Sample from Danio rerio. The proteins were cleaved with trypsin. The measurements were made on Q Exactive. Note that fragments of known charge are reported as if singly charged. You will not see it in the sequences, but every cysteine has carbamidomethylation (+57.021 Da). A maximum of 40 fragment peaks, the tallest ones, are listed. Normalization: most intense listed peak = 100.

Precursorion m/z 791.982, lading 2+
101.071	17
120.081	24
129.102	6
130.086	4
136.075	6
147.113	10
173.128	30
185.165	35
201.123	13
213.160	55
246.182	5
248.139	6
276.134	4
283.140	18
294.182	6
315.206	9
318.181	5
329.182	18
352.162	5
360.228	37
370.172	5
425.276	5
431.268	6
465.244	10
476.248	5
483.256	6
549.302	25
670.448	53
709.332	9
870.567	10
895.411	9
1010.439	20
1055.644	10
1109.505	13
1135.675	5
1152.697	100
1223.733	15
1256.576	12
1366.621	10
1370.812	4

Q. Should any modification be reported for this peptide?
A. Modifications to report: none.

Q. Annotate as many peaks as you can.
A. 147.113 y1 +K | 246.182 y2 +V | 670.448 y6 | 870.567 y8 +SI | 1055.644 y10 +GQ | 1152.697 y11 +P | 1223.733 y12 +A | 1370.812 y13 +F | 213.160 b2 +IV | 360.228 b3 +F | 431.268 b4 +A | 129.102 y1-H2O | 130.086 y1-NH3 | 1135.675 y11-NH3 | 185.165 a2 | 173.128 internal SI-CO | 201.123 internal SI | 283.140 internal PGQ | 318.181 internal VFA | 329.182 internal QSI | 370.172 internal PGQS | 425.276 internal IPLT | 483.256 internal PGQSI | 101.071 immonium Q | 120.081 immonium F

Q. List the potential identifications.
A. IVFAPGQSIPLTIVK, firm

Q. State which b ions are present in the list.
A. b2, b3 and b4.

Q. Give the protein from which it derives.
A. Arginine--tRNA ligase, cytoplasmic (rars1, Q7ZVF4), residues 364 to 378.

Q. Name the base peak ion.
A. The signal at m/z 1152.697 is annotated y11: the last 11 residues (PGQSIPLTIVK), charge 1+.

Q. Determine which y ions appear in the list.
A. y1, y2, y6, y8, y10, y11, y12 and y13.